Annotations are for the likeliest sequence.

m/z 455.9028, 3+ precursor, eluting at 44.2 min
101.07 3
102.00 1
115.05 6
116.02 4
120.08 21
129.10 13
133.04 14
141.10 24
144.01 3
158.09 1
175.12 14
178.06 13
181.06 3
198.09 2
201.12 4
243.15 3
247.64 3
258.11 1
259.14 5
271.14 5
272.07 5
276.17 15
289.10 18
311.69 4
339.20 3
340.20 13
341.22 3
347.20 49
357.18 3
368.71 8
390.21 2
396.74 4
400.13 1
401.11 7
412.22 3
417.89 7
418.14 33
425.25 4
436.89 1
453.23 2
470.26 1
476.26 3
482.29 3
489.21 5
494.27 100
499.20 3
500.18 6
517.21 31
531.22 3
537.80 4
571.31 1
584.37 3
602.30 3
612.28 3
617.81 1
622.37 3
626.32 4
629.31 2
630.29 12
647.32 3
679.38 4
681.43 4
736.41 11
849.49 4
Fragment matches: y4 (494.27); y3 (347.20); b3 (418.14); b4 (517.21); imm. F (120.08); b2 (289.10); y2 (276.17); y1 (175.12); a1 (133.04); b5 (630.29); y5 (736.41); y5²⁺ (368.71); b3-NH3 (401.11); b4-NH3 (500.18); b2-NH3 (272.07); a4 (489.21); y2-NH3 (259.14); y6²⁺ (425.25); y6 (849.49); y4²⁺ (247.64); b4-H2O (499.20); internal-QEV (357.18); a5 (602.30); imm. Q (101.07); y4-H2O (476.26); b5-H2O (612.28); internal-K(+114.04)F (390.21); y1-NH3 (158.09); internal-QEVL (470.26); internal-QE (258.11); b3-H2O (400.13)
Sequence: C(+57.02)QEVLK(+114.04)FATR
How sure: very high
Elemental formula: C58H96N18O18S
Monoisotopic mass: 1364.6871 Da
Precursor mass error: -0.4 ppm
Bond coverage: 8 of 9
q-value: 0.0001
From protein: Pleckstrin homology domain-containing family M member 1 (Plekhm1, Q7TSI1)
Location: 815-824
Taxon: Mus musculus
Precursor neutral mass: 1364.687 Da
Residues whose order the peaks leave open: C1-Q2

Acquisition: The sample was prepared from Mus musculus. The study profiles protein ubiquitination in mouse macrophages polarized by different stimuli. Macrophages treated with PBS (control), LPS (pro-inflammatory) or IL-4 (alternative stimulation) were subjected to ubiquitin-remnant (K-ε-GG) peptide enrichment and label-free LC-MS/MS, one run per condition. The sample: material: macrophages; treatment: lipopolysaccharide; extract: K-ε-GG ubiquitin remnant peptide enrichment. enzyme=trypsin. Setup: Q Exactive, HCD.